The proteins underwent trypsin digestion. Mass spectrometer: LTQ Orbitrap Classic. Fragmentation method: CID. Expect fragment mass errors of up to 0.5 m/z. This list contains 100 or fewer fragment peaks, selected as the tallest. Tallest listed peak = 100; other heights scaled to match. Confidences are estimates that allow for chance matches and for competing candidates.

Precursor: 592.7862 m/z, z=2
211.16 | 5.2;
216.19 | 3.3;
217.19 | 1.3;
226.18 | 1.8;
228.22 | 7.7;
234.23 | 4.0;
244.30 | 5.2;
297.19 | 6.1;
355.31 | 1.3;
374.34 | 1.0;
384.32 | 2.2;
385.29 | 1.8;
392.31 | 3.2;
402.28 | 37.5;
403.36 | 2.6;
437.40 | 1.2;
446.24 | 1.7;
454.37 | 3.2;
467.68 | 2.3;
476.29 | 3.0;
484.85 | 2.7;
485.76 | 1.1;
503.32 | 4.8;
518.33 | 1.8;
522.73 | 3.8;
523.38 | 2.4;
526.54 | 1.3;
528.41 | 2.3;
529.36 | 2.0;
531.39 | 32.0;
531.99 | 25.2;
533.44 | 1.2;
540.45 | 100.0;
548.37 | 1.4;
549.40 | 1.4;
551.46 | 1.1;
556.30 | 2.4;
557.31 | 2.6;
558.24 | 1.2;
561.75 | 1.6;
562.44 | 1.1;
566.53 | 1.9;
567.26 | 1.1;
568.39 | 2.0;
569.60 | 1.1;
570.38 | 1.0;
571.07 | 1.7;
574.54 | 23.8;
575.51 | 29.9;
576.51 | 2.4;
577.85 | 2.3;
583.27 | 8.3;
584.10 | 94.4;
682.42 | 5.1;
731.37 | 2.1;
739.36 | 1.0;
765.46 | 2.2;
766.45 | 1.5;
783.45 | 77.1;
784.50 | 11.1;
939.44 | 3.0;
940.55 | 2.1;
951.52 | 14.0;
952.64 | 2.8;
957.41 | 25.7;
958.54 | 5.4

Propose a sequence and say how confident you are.
1. ARPENNTPAQS, near certain, 99%

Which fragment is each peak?
- y2 +QS, 234.23
- y4 +PA, 402.28
- y5 +T, 503.32
- y7 +NN, 731.37
- y9 +PE, 957.41
- y10 2+ +R, 557.31
- b2 +AR, 228.22
- b4 +PE, 454.37
- b6 +NN, 682.42
- b7 +T, 783.45
- b9 +PA, 951.52
- b10 2+ +Q, 540.45
- y2-H2O, 216.19
- y4-H2O, 384.32
- y9-H2O, 939.44
- b2-NH3, 211.16
- b7-H2O, 765.46
- a3, 297.19
- parent-H2O 2+, 584.10
- y4 13C, 403.36
- b7 13C, 784.50
- b9 13C, 952.64
- y9 13C, 958.54

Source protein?
Putative transmembrane protein (ERS852557_00721, A0A174NMN5), residues 204 to 214 (not unique: other genes encoding it, 1).